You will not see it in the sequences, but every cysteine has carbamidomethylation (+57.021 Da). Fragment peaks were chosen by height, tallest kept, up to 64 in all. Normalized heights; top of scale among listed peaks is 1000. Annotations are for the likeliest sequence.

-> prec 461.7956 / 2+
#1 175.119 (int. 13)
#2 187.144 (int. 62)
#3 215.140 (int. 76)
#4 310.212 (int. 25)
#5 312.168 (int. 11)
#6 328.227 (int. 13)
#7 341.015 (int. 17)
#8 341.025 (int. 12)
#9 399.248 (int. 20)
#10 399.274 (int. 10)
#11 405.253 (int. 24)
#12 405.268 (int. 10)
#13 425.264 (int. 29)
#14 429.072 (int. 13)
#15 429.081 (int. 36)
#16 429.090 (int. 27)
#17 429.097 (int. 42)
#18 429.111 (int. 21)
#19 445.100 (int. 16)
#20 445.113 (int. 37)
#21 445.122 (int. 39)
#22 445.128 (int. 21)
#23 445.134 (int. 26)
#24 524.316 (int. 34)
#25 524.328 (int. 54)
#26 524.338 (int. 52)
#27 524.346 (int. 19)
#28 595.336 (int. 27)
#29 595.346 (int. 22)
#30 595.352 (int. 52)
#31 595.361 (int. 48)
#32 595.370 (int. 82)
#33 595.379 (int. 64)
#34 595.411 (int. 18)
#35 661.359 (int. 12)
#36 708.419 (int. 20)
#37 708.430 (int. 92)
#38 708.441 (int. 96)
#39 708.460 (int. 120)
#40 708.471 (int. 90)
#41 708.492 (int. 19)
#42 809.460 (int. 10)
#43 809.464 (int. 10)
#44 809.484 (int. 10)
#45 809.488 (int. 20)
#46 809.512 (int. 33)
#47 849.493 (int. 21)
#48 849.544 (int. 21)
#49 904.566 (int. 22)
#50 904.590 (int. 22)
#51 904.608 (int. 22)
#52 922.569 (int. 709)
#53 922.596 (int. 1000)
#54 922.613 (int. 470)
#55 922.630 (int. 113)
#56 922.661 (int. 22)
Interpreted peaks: y6 at 708.460, y5 at 595.370, b2 at 215.140, a2 at 187.144, y4 at 524.328, y3 at 425.264, b3-H2O at 310.212, y7^2 at 405.253, y7 at 809.488, y1 at 175.119, b3 at 328.227
Sequence: LTIAVLHR
Confidence: fairly high, 85%
Other candidates: something unlisted - very low, 15%
Formula: C42H75N13O10
Theoretical neutral mass: 921.5760 Da
Intensity explained: 13%
Cleavages seen: 6 of 7
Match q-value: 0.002
Precursor neutral mass: 921.577 Da

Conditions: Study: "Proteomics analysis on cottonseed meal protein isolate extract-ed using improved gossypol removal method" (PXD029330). The biological material was derived from Gossypium hirsutum. Sample details: material: cottonseed meal protein isolate; treatment: gossypol removal (phosphoric acid in ethanol). Proteins were digested with trypsin. What were the spectra measured on? TripleTOF 6600.